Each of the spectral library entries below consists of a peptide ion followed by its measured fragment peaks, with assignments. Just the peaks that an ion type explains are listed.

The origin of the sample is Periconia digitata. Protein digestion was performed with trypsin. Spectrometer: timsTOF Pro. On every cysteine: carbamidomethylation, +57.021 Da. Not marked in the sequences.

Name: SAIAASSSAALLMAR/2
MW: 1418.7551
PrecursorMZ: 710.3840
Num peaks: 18
272.156 5 b3
327.200 2 int. AIAA
343.195 4 b4
377.188 3 y3
414.228 12 b5
490.276 13 y4
570.282 5 b7-H2O
588.294 9 b7
603.364 8 y5
674.396 26 y6
745.431 43 y7
817.393 3 b10
832.464 46 y8
919.500 78 y9
930.481 5 b11
1006.533 100 y10
1077.568 75 y11
1148.602 76 y12
Confidence in the match: 99%

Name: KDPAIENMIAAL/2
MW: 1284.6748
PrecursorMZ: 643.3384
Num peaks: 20
387.256 7 y4
412.219 3 b4
430.208 5 int. NMIA
525.293 11 b5
533.264 3 b10-H2O 2+
542.275 22 b10 2+
577.788 4 b11 2+
634.340 6 p-H2O 2+
654.340 8 b6
751.344 4 b7-NH3
768.385 43 b7
899.426 100 b8
984.515 15 a9
995.485 4 b9-NH3
1012.506 90 b9
1042.535 11 y10
1055.552 11 a10
1066.519 20 b10-NH3
1083.550 66 b10
1154.588 31 b11
Confidence in the match: 99%

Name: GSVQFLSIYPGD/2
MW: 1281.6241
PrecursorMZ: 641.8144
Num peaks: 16
288.116 90 y3
451.177 100 y4
502.239 10 b5-NH3
564.264 18 y5
614.327 25 b6-H2O
632.334 63 b6
651.296 31 y6
701.349 44 b7-H2O
719.362 28 b7
814.442 64 b8-H2O
832.463 23 b8
911.462 8 y8
977.501 34 b9-H2O
995.515 51 b9
1039.500 11 y9
1149.600 9 b11
Confidence in the match: 99%

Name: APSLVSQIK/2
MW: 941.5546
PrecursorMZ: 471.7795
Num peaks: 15
256.125 3 b3
428.245 3 int. LVSQ
468.279 2 b5
475.281 20 y4
556.331 1 y5-H2O
574.350 34 y5
612.332 4 int. PSLVSQ
665.352 1 b7-H2O
670.405 1 y6-NH3
683.366 1 b7
687.434 36 y6
756.463 7 y7-H2O
774.467 100 y7
796.447 4 b8
871.517 49 y8
Confidence in the match: 99%

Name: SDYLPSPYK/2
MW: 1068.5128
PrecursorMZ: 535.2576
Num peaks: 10
296.154 1 y5 2+
338.131 3 a3
366.125 17 b3
407.225 19 y3
494.256 10 y4
573.297 7 y5-H2O
591.306 100 y5
704.393 32 y6
867.452 40 y7
982.480 4 y8
Confidence in the match: 99%